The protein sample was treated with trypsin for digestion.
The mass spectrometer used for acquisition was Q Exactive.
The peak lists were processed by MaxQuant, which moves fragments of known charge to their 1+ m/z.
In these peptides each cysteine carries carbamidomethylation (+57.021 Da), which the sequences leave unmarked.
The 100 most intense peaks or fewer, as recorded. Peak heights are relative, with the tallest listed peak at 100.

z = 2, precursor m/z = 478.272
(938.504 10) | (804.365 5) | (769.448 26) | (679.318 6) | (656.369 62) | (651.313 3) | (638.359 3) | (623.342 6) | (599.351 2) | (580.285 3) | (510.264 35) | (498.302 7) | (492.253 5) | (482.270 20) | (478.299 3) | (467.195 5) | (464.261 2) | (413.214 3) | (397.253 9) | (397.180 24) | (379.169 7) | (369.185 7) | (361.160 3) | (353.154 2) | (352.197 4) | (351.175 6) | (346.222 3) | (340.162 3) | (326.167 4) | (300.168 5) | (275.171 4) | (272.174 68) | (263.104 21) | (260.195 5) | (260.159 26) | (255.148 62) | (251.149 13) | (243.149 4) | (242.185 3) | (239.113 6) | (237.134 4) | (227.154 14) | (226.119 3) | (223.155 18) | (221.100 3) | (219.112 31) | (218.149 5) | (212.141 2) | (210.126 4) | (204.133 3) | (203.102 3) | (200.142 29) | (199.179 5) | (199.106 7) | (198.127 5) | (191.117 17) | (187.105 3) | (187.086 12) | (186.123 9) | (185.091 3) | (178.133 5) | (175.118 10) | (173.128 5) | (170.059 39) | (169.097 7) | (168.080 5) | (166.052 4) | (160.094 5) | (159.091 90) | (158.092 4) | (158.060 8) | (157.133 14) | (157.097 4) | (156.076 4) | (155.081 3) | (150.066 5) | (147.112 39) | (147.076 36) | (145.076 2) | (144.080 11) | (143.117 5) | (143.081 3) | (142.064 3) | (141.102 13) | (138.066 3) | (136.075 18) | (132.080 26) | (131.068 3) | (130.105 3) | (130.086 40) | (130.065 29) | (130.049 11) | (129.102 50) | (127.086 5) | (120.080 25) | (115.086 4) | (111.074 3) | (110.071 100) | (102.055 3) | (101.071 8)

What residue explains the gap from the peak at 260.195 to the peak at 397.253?
Delta = 137.058; match: histidine (H) (residue mass 137.059).

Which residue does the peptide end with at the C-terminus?
K, lysine.

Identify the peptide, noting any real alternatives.
WLGTTHIK [0.99]

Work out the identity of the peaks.
Imm-H at 110.07 | Imm-H M+1 at 111.07 | y1-18 at 129.10 | y1-17 at 130.09 | y1 at 147.11 | Imm-W at 159.09 | Imm-W M+1 at 160.09 | y2-18 at 242.19 | y2 at 260.20 | a2 at 272.17 | b2 at 300.17 | TTH internal at 340.16 | THI internal at 352.20 | GTTH internal at 397.18 | y3 at 397.25 | y4 at 498.30 | y5 at 599.35 | y6-18 at 638.36 | y6 at 656.37 | y7 at 769.45

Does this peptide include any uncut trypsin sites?
Missed cleavages: none.

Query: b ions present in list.
b2.

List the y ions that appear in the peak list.
y1, y2, y3, y4, y5, y6 and y7.